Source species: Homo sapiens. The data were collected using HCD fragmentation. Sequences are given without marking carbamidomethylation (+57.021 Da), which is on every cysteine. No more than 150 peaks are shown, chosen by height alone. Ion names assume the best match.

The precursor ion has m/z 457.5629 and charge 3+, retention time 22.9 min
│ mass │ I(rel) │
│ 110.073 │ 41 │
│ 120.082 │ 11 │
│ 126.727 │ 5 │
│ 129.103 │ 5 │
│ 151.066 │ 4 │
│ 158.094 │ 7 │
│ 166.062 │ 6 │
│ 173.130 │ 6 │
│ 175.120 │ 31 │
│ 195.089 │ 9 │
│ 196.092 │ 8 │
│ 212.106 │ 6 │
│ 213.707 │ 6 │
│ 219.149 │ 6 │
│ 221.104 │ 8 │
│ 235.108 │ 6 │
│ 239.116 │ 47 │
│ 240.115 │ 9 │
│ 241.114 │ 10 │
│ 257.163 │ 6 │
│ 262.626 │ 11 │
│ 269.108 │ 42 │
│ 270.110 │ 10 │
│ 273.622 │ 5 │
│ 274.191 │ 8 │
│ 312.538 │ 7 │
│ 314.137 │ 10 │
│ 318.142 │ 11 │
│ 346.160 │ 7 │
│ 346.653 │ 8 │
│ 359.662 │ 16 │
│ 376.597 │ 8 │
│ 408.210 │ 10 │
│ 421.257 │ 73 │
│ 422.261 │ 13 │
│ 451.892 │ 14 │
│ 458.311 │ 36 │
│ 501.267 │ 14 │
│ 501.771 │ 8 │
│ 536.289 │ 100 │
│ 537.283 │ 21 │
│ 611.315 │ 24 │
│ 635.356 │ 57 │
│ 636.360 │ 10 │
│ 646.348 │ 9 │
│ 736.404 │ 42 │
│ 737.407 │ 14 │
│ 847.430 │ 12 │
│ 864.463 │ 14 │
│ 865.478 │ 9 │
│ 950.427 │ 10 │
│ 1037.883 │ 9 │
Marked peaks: 110.073 [immonium H], 120.082 [immonium F], 158.094 [y1-NH3], 175.120 [y1], 221.104 [internal HT-H2O], 239.116 [internal HT], 241.114 [a2], 257.163 [y2-NH3], 269.108 [b2], 270.110 [b2 13C], 274.191 [y2], 318.142 [b5(2+)], 359.662 [b6-H2O(2+)], 421.257 [y3], 422.261 [y3 13C], 451.892 [precursor-NH3(3+)], 501.267 [y8(2+)], 501.771 [y8(2+) 13C], 536.289 [y4], 611.315 [y10-H2O(2+)], 635.356 [y5], 636.360 [y5 13C], 736.404 [y6], 737.407 [y6 13C], 847.430 [y7-NH3], 864.463 [y7], 950.427 [b8]
Match: MHTHQTVDFVR (99%)
Modifications: none
Error: +7.8 ppm
Bonds covered: 9 of 10
From protein: Inositol oxygenase (MIOX, Q9UGB7)
Protein's organism: Homo sapiens
Precursor neutral mass: 1369.667 Da
Residues the ladder does not order: M1-H2